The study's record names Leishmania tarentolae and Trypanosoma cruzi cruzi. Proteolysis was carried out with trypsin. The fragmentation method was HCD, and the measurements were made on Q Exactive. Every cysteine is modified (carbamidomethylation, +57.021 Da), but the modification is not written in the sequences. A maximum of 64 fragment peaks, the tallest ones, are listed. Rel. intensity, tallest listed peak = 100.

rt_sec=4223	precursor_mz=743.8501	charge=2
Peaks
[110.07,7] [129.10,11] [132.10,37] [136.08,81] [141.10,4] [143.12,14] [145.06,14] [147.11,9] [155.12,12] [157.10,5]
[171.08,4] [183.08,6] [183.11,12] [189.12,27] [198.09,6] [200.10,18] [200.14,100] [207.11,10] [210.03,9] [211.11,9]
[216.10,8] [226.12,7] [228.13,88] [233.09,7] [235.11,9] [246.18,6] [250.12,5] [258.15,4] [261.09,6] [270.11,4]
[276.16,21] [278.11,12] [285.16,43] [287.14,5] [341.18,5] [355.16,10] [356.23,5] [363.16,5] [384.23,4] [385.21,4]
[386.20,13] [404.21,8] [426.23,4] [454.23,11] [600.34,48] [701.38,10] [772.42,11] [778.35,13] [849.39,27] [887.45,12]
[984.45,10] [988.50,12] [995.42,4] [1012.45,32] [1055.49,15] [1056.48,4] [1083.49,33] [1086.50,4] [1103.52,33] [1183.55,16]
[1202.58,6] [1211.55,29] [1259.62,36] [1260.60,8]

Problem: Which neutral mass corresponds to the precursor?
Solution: In daltons, 1485.686, from (m/z − 1.00728) × 2.

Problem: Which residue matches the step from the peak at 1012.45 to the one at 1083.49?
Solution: The residue matching the gap of 71.04 is alanine (A), residue mass 71.04.

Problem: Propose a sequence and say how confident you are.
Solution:
1) YNASRGEAYAQSGI 99%

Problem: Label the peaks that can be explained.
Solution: y1 = 132.10 | imm(Y) = 136.08 | y2 = 189.12 | a2 = 250.12 | y3-H2O = 258.15 | b2-NH3 = 261.09 | y3 = 276.16 | b2 = 278.11 | int. AQS = 287.14 | int. YAQ = 363.16 | y4-H2O = 386.20 | y4 = 404.21 | b7 = 778.35 | b8 = 849.39 | a9 = 984.45 | b9-NH3 = 995.42 | b9 = 1012.45 | a10 = 1055.49 | b10 = 1083.49 | a11 = 1183.55 | b11 = 1211.55
Probable co-eluting peptide: NLGVDTDATPQEVK, charge 2, m/z 743.87; its peaks: y1 = 147.11 | b2 = 228.13 | y2 = 246.18 | b3 = 285.16 | b4 = 384.23 | y5 = 600.34 | y6 = 701.38 | y7 = 772.42 | y8 = 887.45 | y9 = 988.50 | y10 = 1103.52 | y12 = 1259.62